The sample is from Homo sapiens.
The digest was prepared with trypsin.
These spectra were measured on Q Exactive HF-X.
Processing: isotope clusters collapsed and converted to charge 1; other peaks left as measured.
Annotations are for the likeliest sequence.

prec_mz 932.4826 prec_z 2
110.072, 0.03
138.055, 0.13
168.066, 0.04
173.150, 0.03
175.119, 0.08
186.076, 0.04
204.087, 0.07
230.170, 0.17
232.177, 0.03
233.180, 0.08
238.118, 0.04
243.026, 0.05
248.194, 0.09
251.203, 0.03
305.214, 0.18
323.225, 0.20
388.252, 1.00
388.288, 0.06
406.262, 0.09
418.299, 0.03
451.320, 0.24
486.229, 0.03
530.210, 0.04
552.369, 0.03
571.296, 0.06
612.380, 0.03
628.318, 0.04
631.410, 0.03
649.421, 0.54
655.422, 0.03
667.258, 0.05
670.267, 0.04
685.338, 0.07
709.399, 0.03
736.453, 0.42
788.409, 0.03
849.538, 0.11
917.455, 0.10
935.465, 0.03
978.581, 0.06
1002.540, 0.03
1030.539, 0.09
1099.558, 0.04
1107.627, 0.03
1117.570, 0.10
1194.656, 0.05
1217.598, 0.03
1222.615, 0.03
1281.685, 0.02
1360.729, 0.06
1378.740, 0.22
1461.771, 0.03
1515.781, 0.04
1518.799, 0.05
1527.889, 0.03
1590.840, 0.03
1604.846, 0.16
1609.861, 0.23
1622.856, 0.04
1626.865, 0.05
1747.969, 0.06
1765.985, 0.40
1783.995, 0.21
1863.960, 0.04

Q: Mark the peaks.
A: {"y1 +K[+304.2071]": 451.320, "y2 +T": 552.369, "y3 +P": 649.421, "y4 +S": 736.453, "y5 +I": 849.538, "y6 +E": 978.581, "y7 +E": 1107.627, "y8 +S": 1194.656, "y9 +S": 1281.685, "y10 +P": 1378.740, "b1 +[+304.2071]-T[+79.9663]": 486.229, "y3-H2O": 631.410, "y10-H2O": 1360.729, "b5-H3PO4": 788.409, "b6-H3PO4": 917.455, "b7-H3PO4": 1030.539, "b8-H3PO4": 1117.570, "precursor": 1863.960, "int. PSSEE": 530.210, "cleaved tag": 305.214}

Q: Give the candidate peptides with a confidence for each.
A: [+304.2071]-T[+79.9663]PSSEEISPTK[+304.2071] [confident, 99%]